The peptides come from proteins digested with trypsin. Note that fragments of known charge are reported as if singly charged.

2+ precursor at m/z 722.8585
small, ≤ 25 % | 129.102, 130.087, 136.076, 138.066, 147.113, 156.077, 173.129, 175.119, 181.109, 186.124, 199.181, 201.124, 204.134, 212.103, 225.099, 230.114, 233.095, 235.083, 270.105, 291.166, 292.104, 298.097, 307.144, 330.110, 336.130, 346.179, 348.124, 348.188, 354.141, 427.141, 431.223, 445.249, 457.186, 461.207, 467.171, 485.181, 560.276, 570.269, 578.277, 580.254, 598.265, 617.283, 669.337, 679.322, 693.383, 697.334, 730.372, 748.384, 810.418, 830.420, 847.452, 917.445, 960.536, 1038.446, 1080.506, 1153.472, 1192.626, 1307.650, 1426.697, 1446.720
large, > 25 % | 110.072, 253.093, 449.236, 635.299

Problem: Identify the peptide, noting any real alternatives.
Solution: HDTMIVIGETGSGK
Chance of being right: 0.99

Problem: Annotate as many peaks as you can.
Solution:
* 110.072 = imm(H)
* 129.102 = y1-H2O+
* 130.087 = y1-NH3+
* 147.113 = y1+
* 186.124 = y2-H2O+
* 204.134 = y2+
* 225.099 = a2+
* 233.095 = TM internal
* 235.083 = b2-H2O+
* 253.093 = b2+
* 291.166 = y3+
* 330.110 = DTM-H2O internal
* 336.130 = b3-H2O+
* 346.179 = TMI internal
* 348.124 = DTM internal
* 348.188 = y4+
* 354.141 = b3+
* 431.223 = y5-H2O+
* 445.249 = TMIV internal
* 449.236 = y5+
* 457.186 = a4+
* 461.207 = DTMI internal
* 467.171 = b4-H2O+
* 485.181 = b4+
* 570.269 = a5+
* 578.277 = y6+
* 580.254 = b5-H2O+
* 598.265 = b5+
* 635.299 = y7+
* 669.337 = a6+
* 679.322 = b6-H2O+
* 697.334 = b6+
* 730.372 = y8-H2O+
* 748.384 = y8+
* 810.418 = b7+
* 830.420 = y9-NH3+
* 847.452 = y9+
* 960.536 = y10+
* 1192.626 = y12+
* 1307.650 = y13+

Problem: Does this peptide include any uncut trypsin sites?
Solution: Missed cleavages: none.

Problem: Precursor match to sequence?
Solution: theoretical_mz=722.8587; error=-0.2 ppm.